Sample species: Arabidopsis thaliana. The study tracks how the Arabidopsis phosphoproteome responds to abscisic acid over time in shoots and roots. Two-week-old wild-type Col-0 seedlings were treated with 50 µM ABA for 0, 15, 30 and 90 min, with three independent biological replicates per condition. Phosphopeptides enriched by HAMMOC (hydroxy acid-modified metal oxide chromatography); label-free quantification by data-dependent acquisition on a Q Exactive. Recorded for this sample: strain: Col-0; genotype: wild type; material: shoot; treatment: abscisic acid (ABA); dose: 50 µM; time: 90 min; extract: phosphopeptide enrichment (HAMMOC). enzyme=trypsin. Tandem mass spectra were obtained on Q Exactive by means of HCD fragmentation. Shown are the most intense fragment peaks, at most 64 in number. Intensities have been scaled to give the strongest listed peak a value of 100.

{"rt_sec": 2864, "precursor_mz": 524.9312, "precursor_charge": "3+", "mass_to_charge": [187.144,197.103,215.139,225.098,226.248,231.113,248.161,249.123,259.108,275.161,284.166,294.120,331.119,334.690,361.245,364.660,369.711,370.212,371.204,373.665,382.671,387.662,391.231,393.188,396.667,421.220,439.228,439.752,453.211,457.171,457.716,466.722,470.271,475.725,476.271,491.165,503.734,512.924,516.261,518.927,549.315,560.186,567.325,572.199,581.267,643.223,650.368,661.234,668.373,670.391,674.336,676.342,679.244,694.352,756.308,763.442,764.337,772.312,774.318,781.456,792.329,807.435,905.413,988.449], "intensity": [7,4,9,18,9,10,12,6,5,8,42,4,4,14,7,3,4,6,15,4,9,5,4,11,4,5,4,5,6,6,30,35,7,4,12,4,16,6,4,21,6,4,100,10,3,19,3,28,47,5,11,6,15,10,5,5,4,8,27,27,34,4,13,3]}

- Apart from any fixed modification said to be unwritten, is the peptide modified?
  Yes, list phosphorylation on S3.

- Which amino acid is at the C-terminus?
  The residue is lysine (K).

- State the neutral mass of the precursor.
  The value is 1571.772 Da, the product of (m/z − 1.00728) and 3.

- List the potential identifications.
  SHS(+79.97)VSTILTPVSHK
Reliability: fairly high, 90%
Alternatives: S(+79.97)HSVSTILTPVSHK - very low, 5%
The doubt is over which residue is modified.

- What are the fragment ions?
  567.325 y5; 668.373 y6; 792.329 b7; 661.234 b6-H2O; 774.318 b7-H2O; 781.456 y7; 518.927 parent-H2O+++; 225.098 b2; 503.734 b9++; 679.244 b6; 371.204 y3; 334.690 y6++; 905.413 b8; 393.188 b4-H3PO4; 694.352 b7-H3PO4; 215.139 internal-TI; 275.161 y5-H2O++; 187.144 internal-TI-CO; 470.271 y4; 453.211 b8++; 549.315 y5-H2O; 387.662 b7-H2O++; 421.220 internal-PVSH; 763.442 y7-H2O; 294.120 b3-H3PO4; 560.186 b5-H2O; 491.165 b4; 396.667 b7++; 197.103 a2; 764.337 a7; 807.435 b8-H3PO4; 391.231 y7++; 331.119 b6-H2O++; 581.267 b6-H3PO4; 988.449 b9-H2O; 650.368 y6-H2O

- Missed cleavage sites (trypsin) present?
  Zero missed sites.